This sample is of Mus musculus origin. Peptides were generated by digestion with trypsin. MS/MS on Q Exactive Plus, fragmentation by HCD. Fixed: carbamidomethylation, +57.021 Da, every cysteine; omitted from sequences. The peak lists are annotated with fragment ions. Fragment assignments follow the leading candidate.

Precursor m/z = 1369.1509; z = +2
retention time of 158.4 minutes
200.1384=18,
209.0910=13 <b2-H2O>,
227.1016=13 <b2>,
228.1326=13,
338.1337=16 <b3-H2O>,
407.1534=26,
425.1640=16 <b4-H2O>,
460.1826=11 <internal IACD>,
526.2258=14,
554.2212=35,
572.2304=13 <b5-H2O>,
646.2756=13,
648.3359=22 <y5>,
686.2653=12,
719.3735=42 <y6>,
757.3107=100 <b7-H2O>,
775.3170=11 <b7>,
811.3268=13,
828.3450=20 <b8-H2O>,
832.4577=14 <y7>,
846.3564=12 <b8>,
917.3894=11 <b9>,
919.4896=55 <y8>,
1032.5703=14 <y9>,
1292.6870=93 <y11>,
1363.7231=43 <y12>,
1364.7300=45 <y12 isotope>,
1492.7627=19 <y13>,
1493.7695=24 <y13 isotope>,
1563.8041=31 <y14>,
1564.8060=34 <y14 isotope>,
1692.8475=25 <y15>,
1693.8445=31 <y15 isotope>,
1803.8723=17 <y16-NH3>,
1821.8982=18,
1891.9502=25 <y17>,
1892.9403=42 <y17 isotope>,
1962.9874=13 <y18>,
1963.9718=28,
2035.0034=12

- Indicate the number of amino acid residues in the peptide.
  The peptide has 25 residues.

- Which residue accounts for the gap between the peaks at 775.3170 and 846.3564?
  The observed gap, 71.0394, agrees with the residue mass of alanine (A), 71.0371.

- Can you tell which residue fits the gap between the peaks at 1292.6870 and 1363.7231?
  Observed difference: 71.0361. Matching residue: alanine (A). Residue mass: 71.0371.

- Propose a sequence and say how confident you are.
  1. EPESFNAAAQEAEAPYISIACDLIK | 99%

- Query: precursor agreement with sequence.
  The expected m/z is 1369.1549, making the error -2.9 ppm.

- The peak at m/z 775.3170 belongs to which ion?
  The peak at m/z 775.3170 belongs to b7, i.e. the first 7 residues (EPESFNA), charge 1+.